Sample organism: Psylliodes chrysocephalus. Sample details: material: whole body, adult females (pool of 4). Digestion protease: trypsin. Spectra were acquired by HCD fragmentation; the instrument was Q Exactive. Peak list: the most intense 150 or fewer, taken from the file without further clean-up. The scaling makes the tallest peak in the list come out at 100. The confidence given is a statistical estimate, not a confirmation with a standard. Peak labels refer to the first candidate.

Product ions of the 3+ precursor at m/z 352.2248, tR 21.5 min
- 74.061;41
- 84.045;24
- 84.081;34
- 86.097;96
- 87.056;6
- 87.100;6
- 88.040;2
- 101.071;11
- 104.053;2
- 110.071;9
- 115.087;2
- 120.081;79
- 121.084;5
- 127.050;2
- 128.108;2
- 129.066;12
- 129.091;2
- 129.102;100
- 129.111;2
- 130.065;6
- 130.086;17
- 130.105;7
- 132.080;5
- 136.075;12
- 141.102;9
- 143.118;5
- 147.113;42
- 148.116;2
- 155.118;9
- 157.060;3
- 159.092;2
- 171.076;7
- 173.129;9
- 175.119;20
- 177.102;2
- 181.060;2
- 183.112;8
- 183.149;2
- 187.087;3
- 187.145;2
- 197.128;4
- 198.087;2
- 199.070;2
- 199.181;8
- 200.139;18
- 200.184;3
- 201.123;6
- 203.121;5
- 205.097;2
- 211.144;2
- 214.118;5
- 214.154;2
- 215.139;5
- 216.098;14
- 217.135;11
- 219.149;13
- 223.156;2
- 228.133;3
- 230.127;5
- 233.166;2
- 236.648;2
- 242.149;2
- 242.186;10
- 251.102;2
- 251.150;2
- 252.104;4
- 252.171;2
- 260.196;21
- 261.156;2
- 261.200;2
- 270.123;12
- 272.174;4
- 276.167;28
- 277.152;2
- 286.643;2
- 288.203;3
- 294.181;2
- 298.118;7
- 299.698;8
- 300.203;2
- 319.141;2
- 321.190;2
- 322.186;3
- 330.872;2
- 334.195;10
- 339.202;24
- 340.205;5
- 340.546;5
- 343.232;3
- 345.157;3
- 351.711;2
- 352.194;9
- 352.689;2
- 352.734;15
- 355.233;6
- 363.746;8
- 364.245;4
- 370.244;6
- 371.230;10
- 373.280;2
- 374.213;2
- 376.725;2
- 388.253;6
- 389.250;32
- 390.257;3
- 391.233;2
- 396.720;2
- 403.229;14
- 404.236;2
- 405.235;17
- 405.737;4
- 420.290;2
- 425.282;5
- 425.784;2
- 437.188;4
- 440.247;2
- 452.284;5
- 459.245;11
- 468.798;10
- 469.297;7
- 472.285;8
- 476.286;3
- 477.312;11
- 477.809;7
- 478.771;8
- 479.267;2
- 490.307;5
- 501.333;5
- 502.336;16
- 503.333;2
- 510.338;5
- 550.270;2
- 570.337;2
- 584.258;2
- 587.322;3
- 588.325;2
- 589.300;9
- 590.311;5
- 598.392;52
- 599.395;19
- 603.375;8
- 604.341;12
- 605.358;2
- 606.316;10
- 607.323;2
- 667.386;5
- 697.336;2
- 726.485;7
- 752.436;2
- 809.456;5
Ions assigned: y1(2+) (74.061), imm(Q-NH3) (84.045), imm(K-NH3) (84.081), imm(L/I) (86.097), imm(N) (87.056), imm(L/I) 13C (87.100), imm(Q) (101.071), y1-H2O (129.102), y1-NH3 (130.086), y1 (147.113), y1 13C (148.116), b2-H2O (198.087), b2-NH3 (199.070), b2 (216.098), y2-H2O (242.186), y2 (260.196), y2 13C (261.200), y5(2+) (299.698), y5(2+) 13C (300.203), int PLQ (339.202), int PLQ 13C (340.205), y6-NH3(2+) (355.233), y6(2+) (363.746), y6(2+) 13C (364.245), y3-H2O (370.244), y3-NH3 (371.230), y3 (388.253), y7(2+) (420.290), b4-NH3 (440.247), int PLQI (452.284), y8-NH3(2+) (468.798), y8-NH3(2+) 13C (469.297), y8(2+) (477.312), y8(2+) 13C (477.809), y4 (501.333), y5 (598.392), y5 13C (599.395), y6 (726.485)
Best match: TNLKPLQIK
Confidence: almost certain, 99%
PTMs: none
Chemical formula: C48H87N13O13
Share of listed intensity explained: 48%
Cleavages seen: 8 of 8
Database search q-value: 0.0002
From protein: non-specific serine/threonine protein kinase (PSYICH_LOCUS4557, A0A9P0CR31)
Location: 3465-3473
Organism: Psylliodes chrysocephalus
Residues whose order the peaks leave open: none